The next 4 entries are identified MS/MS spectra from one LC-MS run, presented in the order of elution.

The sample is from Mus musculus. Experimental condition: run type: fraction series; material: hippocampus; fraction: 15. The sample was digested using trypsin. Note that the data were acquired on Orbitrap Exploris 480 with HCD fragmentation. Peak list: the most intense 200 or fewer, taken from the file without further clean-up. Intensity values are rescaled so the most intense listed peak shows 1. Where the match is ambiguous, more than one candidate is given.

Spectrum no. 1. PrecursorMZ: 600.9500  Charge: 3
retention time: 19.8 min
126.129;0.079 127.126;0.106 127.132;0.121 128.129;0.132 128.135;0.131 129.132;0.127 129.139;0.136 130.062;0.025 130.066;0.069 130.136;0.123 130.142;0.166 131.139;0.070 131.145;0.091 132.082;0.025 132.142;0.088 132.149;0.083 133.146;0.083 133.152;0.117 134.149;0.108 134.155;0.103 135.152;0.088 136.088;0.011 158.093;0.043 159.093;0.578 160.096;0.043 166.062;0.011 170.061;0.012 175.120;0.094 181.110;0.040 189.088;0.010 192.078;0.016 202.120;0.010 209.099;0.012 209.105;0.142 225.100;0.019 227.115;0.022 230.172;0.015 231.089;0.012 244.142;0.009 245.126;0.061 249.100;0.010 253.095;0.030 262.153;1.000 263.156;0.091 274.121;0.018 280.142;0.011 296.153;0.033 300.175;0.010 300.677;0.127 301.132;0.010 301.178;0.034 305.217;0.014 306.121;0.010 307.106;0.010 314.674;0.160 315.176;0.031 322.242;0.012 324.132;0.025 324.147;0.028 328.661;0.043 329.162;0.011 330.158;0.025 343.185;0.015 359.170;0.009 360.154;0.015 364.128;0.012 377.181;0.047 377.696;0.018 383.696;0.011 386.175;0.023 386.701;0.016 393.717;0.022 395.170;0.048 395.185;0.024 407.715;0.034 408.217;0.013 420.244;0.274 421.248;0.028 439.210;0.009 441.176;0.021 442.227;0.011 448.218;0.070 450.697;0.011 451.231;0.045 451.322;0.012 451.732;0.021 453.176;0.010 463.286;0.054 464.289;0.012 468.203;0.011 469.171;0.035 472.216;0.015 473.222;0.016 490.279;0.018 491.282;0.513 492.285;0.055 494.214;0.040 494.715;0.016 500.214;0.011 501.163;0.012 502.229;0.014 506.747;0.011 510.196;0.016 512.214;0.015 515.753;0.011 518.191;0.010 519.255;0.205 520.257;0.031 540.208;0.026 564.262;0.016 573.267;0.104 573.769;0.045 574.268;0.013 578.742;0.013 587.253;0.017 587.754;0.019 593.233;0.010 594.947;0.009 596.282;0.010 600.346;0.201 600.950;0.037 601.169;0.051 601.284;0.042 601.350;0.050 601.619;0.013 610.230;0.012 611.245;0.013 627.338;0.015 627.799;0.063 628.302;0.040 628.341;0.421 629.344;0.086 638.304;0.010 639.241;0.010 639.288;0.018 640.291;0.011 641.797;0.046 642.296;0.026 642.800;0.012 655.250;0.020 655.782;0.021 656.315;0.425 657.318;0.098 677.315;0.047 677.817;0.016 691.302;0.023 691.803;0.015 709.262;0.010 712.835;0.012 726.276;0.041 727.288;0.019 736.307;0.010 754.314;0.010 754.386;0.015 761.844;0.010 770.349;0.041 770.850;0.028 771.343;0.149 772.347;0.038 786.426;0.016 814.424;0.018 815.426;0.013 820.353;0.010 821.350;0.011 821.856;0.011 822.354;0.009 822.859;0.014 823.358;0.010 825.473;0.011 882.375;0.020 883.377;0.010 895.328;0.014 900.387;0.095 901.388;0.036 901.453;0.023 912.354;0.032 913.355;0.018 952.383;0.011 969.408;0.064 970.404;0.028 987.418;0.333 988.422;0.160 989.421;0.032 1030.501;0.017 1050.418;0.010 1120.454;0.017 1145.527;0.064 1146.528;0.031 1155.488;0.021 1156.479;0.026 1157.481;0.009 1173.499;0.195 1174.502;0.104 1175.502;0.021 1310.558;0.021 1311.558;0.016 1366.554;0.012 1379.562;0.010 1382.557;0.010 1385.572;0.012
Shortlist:
1. (+304.21)-DAHWSEDHAADSR (0.99)
Modifications: a TMTpro tag on the N-terminus; Elemental formula: C69[13C]7H110N22[15N]2O27; Calculated mass: 1799.8148 Da; Precursor mass error: +7.4 ppm; Matched intensity: 86%; Cleavages seen: 12 of 12; From protein: ADP-ribose pyrophosphatase, mitochondrial (Nudt9, Q8BVU5)
Peaks accounted for:
y1+	175.120
y2+	262.153
y3+	377.181
y4+	448.218
y5+	519.255
y6+	656.315
y6++	328.661
y7+	771.343
y7++	386.175
y8+	900.387
y8++	450.697
y9+	987.418
y9++	494.214
y10+	1173.499
y10++	587.253
y11+	1310.558
y11++	655.782
y12++	691.302
b1+	420.244
b2+	491.282
b3+	628.341
b3++	314.674
b4+	814.424
b4++	407.715
b5+	901.453
b5++	451.231
b6+	1030.501
b6++	515.753
b7+	1145.527
b7++	573.267
b8++	641.797
b9++	677.315
b10++	712.835
b11++	770.349
y1-NH3+	158.093
y2-H2O+	244.142
y2-NH3+	245.126
y3-H2O+	359.170
y3-NH3+	360.154
y5-NH3+	502.229
y6-H2O+	638.304
y6-NH3+	639.288
y7-NH3+	754.314
y8-H2O+	882.375
y9-H2O+	969.408
y10-H2O+	1155.488
y10-NH3+	1156.479
y10-NH3++	578.742
b5-H2O++	442.227
b6-H2O++	506.747
b7-H2O++	564.262
a2+	463.286
a4+	786.426
precursor-H2O+++	594.947
precursor+++	600.950
internal AH-CO	181.110
internal AH	209.105
internal DH-CO	225.100
internal DH	253.095
internal WS	274.121
internal HAA	280.142
internal HW-CO	296.153
internal DHA	324.132
internal HW	324.147
internal DHAA	395.170
internal AHW	395.185
internal EDHA	453.176
internal SEDH	469.171
internal WSED	518.191
imm(W)	159.093
cleaved tag	305.217
reporter	126.129
reporter	127.126
reporter	127.132
reporter	128.129
reporter	128.135
reporter	129.132
reporter	129.139
reporter	130.136
reporter	130.142
reporter	131.139
reporter	131.145
reporter	132.142
reporter	132.149
reporter	133.146
reporter	133.152
reporter	134.149
reporter	134.155
reporter	135.152
imm(W) iso1	160.096
y2+ iso1	263.156
b3++ iso1	315.176
y6++ iso1	329.162
b4++ iso1	408.217
b1+ iso1	421.248
b5++ iso1	451.732
a2+ iso1	464.289
b2+ iso1	492.285
y9++ iso1	494.715
y5+ iso1	520.257
b7++ iso1	573.769
b7++ iso2	574.268
y10++ iso1	587.754
precursor+++ iso1	601.284
precursor+++ iso2	601.619
b3+ iso1	629.344
y6-NH3+ iso1	640.291
b8++ iso1	642.296
b8++ iso2	642.800
y6+ iso1	657.318
b9++ iso1	677.817
y12++ iso1	691.803
b11++ iso1	770.850
y7+ iso1	772.347
b4+ iso1	815.426
y8-H2O+ iso1	883.377
y8+ iso1	901.388
y9-H2O+ iso1	970.404
y9+ iso1	988.422
y9+ iso2	989.421
b7+ iso1	1146.528
y10-NH3+ iso1	1157.481
y10+ iso1	1174.502
y10+ iso2	1175.502
y11+ iso1	1311.558

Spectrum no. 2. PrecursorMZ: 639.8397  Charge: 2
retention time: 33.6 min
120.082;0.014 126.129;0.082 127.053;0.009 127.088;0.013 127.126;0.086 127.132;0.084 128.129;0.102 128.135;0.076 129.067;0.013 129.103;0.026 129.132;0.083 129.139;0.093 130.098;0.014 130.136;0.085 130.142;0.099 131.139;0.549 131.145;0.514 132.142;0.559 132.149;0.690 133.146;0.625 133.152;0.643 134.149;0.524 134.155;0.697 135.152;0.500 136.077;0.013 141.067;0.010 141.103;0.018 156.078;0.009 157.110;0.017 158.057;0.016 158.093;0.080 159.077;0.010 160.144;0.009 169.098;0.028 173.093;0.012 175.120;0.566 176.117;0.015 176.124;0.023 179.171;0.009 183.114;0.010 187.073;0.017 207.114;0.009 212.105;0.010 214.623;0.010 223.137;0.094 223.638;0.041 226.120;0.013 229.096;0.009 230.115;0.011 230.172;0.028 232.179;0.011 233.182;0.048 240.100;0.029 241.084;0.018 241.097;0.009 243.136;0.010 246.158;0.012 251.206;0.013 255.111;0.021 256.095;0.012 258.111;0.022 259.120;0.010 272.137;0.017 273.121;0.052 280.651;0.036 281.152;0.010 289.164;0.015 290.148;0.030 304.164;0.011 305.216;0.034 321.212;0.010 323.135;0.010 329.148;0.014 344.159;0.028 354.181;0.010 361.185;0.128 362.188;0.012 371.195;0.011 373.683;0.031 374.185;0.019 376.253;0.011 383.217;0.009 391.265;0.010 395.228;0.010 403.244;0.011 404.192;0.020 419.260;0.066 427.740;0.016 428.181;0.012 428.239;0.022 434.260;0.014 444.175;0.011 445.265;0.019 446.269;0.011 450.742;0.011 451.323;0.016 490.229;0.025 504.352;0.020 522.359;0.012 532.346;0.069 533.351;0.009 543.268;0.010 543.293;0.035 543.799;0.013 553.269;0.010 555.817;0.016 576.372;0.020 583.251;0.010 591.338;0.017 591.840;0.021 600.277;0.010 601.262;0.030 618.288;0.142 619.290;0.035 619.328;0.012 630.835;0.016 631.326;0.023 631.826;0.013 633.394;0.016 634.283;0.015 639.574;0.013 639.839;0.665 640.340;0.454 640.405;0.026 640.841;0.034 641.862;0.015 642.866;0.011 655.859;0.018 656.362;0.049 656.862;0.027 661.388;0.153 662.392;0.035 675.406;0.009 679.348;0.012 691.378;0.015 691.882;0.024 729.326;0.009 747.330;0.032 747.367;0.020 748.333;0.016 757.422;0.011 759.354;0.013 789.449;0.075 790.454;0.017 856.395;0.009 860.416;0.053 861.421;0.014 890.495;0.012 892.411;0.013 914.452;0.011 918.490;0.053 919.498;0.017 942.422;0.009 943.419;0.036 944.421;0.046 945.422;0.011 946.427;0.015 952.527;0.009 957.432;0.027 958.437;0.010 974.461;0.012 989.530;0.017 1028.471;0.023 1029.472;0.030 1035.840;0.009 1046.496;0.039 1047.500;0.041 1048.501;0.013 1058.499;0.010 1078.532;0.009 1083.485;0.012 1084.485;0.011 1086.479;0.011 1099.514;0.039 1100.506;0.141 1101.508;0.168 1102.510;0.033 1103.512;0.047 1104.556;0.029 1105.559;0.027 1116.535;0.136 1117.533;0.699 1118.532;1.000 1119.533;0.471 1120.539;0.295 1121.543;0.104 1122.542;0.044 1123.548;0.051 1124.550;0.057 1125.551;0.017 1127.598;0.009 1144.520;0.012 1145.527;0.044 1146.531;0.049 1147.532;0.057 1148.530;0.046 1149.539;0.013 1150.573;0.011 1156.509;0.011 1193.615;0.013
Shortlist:
1. (+304.21)-NLEQEADR (0.99)
Modifications: a TMTpro tag on the N-terminus; Elemental formula: C46[13C]7H88N14[15N]2O20; Calculated mass: 1277.6536 Da; Precursor mass error: +8.8 ppm; Matched intensity: 63%; Cleavages seen: 7 of 7; From protein: Laminin subunit alpha-2 (Lama2, Q60675)
Peaks accounted for:
y1+	175.120
y2+	290.148
y3+	361.185
y4+	490.229
y5+	618.288
y6+	747.330
y7+	860.416
b1+	419.260
b2+	532.346
b3+	661.388
b4+	789.449
b5+	918.490
b6+	989.530
b7+	1104.556
y1-H2O+	157.110
y1-NH3+	158.093
y2-H2O+	272.137
y2-NH3+	273.121
y3-NH3+	344.159
y5-H2O+	600.277
y5-NH3+	601.262
y6-H2O+	729.326
a1+	391.265
a2+	504.352
a3+	633.394
a5+	890.495
precursor-H2O++	630.835
precursor-NH3++	631.326
precursor++	639.839
internal QEA	329.148
internal LEQ	371.195
internal QEAD	444.175
cleaved tag	305.216
reporter	126.129
reporter	127.126
reporter	127.132
reporter	128.129
reporter	128.135
reporter	129.132
reporter	129.139
reporter	130.136
reporter	130.142
reporter	131.139
reporter	131.145
reporter	132.142
reporter	132.149
reporter	133.146
reporter	133.152
reporter	134.149
reporter	134.155
reporter	135.152
y1+ iso1	176.124
y3+ iso1	362.188
b2+ iso1	533.351
y5+ iso1	619.290
precursor-NH3++ iso1	631.826
precursor++ iso1	640.340
precursor++ iso2	640.841
b3+ iso1	662.392
y6+ iso1	748.333
b4+ iso1	790.454
y7+ iso1	861.421
b5+ iso1	919.498
b7+ iso1	1105.559

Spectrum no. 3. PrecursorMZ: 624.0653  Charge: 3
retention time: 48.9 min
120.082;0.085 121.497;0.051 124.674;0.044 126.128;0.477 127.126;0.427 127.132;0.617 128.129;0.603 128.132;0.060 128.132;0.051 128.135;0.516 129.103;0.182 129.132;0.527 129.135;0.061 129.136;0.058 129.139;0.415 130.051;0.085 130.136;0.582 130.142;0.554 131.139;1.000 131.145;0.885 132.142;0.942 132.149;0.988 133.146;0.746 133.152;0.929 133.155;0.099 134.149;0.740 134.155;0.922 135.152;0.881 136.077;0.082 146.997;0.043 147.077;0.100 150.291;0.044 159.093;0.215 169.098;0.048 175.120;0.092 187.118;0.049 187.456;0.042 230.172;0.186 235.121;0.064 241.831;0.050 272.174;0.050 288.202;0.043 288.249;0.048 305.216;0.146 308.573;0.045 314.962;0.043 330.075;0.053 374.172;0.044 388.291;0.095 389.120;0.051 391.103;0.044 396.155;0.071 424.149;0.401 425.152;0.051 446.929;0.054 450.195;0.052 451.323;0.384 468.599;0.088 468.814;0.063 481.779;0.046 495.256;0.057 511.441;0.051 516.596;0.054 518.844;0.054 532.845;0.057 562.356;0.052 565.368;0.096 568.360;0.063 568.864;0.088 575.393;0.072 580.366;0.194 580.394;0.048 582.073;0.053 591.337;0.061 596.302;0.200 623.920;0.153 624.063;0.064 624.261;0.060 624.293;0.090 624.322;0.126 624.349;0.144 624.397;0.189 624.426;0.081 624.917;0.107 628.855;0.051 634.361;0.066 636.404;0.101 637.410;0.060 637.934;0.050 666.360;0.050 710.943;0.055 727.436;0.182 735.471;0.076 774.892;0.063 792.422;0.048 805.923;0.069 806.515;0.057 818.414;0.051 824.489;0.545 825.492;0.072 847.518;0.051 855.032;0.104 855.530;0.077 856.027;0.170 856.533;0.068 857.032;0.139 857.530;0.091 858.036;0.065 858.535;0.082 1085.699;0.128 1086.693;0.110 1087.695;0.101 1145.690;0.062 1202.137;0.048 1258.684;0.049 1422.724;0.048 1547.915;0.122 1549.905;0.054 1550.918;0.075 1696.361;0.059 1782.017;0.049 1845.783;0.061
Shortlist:
1. (+304.21)-K(+304.21)AQQAVANK(+304.21) (0.90)
Modifications: a TMTpro tag on the N-terminus, a TMTpro tag on K1 and a TMTpro tag on K9; Elemental formula: C64[13C]21H147N17[15N]6O22; Calculated mass: 1869.1618 Da; Precursor mass error: +6.6 ppm; Matched intensity: 65%; Cleavages seen: 6 of 8; From protein: Double-stranded RNA-binding protein Staufen homolog 2 (Stau2, Q8CJ67)
Peaks accounted for:
y1+	451.323
y2+	565.368
y3+	636.404
y4+	735.471
y5+	806.515
b3++	468.814
b4++	532.845
b5++	568.360
precursor+++	624.063
cleaved tag	305.216
reporter	126.128
reporter	127.126
reporter	127.132
reporter	128.129
reporter	128.132
reporter	128.132
reporter	128.135
reporter	129.132
reporter	129.135
reporter	129.136
reporter	129.139
reporter	130.136
reporter	130.142
reporter	131.139
reporter	131.145
reporter	132.142
reporter	132.149
reporter	133.146
reporter	133.152
reporter	133.155
reporter	134.149
reporter	134.155
reporter	135.152
b5++ iso1	568.864
y3+ iso1	637.410

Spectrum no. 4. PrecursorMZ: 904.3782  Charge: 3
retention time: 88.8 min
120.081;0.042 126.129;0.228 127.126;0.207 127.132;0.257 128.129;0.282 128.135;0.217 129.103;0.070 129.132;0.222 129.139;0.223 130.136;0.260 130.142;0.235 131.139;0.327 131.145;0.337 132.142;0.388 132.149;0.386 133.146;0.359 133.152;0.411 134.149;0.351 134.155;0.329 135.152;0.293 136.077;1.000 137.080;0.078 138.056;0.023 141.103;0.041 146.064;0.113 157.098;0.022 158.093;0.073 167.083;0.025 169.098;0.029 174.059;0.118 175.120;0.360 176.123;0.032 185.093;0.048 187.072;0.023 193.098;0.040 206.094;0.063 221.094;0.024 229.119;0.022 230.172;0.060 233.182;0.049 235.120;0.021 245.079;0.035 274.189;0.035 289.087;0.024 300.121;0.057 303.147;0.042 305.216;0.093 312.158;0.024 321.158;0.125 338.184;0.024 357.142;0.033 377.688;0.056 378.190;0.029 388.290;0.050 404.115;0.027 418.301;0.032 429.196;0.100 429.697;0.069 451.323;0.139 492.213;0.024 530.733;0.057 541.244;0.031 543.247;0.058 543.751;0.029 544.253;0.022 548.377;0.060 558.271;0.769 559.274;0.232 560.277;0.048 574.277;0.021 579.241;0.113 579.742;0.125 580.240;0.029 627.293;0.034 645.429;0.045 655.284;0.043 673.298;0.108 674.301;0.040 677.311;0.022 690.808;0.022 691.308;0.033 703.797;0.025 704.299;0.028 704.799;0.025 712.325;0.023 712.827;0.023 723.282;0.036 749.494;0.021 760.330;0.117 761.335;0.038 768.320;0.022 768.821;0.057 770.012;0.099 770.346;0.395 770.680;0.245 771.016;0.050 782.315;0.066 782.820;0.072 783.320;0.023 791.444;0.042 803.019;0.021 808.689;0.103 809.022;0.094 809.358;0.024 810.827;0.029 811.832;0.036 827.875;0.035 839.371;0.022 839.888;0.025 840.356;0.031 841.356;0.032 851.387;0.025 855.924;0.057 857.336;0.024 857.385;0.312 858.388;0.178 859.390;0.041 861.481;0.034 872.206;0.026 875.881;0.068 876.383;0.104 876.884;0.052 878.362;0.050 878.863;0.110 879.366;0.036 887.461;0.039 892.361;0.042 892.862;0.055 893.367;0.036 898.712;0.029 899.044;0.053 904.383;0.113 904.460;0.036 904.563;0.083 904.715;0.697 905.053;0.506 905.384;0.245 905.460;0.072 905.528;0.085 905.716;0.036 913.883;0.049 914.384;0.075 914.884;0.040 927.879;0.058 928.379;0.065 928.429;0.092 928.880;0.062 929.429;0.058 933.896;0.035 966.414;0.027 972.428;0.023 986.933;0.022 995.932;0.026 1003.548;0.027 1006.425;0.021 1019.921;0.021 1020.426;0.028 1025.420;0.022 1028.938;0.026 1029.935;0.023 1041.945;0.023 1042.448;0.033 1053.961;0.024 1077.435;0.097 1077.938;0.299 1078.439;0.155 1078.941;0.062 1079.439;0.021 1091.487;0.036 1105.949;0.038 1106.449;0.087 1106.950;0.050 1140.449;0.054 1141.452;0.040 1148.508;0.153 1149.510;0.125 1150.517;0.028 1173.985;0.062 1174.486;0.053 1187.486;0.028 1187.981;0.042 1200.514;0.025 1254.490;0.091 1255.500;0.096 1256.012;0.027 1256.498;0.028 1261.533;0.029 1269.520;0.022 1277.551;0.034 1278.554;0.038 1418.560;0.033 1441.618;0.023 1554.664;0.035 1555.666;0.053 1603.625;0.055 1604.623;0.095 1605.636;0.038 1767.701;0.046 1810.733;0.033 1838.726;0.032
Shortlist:
1. (+42.01)-MDDYRYRDNYEGYAPSDGYYR (0.99)
Modifications: acetylation on the N-terminus; Elemental formula: C119H159N31O41S; Calculated mass: 2710.1030 Da; Precursor mass error: +3.6 ppm; Matched intensity: 67%; Cleavages seen: 17 of 20; From protein: Synaptic vesicle glycoprotein 2B (Sv2b, Q8BG39)
Peaks accounted for:
y1+	175.120
y2+	338.184
y4+	558.271
y5+	673.298
y6+	760.330
y7+	857.385
y7++	429.196
y8+	928.429
y9+	1091.487
y10+	1148.508
y11+	1277.551
y13+	1554.664
y18+++	770.012
b1+	174.059
b2+	289.087
b3+	404.115
b5+	723.282
b7+	1042.448
b8++	579.241
b11++	782.315
b12++	810.827
b13++	892.361
b14++	927.879
b16++	1019.921
b17++	1077.435
b18++	1105.949
b19++	1187.486
y1-NH3+	158.093
y2-NH3+	321.158
y4-NH3+	541.244
y5-H2O+	655.284
y7-H2O+	839.371
y7-NH3+	840.356
y13-H2O++	768.821
b7-NH3+	1025.420
b8-NH3+	1140.449
b9-NH3+	1254.490
b12-NH3+	1603.625
a1+	146.064
precursor-NH3+++	898.712
precursor+++	904.383
internal AP-CO	141.103
internal PS-CO	157.098
internal PS-H2O	167.083
internal AP	169.098
internal PS	185.093
internal EG	187.072
internal GY-CO	193.098
internal GY	221.094
internal PSD	300.121
internal PSDG	357.142
imm(Y)	136.077
reporter	126.129
reporter	127.126
reporter	127.132
reporter	128.129
reporter	128.135
reporter	129.132
reporter	129.139
reporter	130.136
reporter	130.142
reporter	131.139
reporter	131.145
reporter	132.142
reporter	132.149
reporter	133.146
reporter	133.152
reporter	134.149
reporter	134.155
reporter	135.152
imm(Y) iso1	137.080
y1+ iso1	176.123
y7++ iso1	429.697
y4+ iso1	559.274
y4+ iso2	560.277
b8++ iso1	579.742
b8++ iso2	580.240
y5+ iso1	674.301
y6+ iso1	761.335
b11++ iso1	782.820
b11++ iso2	783.320
y7-NH3+ iso1	841.356
y7+ iso1	858.388
y7+ iso2	859.390
b13++ iso1	892.862
b13++ iso2	893.367
precursor-NH3+++ iso1	899.044
b14++ iso1	928.379
b14++ iso2	928.880
y8+ iso1	929.429
b16++ iso1	1020.426
b18++ iso1	1106.449
b18++ iso2	1106.950
b8-NH3+ iso1	1141.452
y10+ iso1	1149.510
y10+ iso2	1150.517
b19++ iso1	1187.981
b9-NH3+ iso1	1255.500
b9-NH3+ iso2	1256.498
y11+ iso1	1278.554
y13+ iso1	1555.666
b12-NH3+ iso1	1604.623
b12-NH3+ iso2	1605.636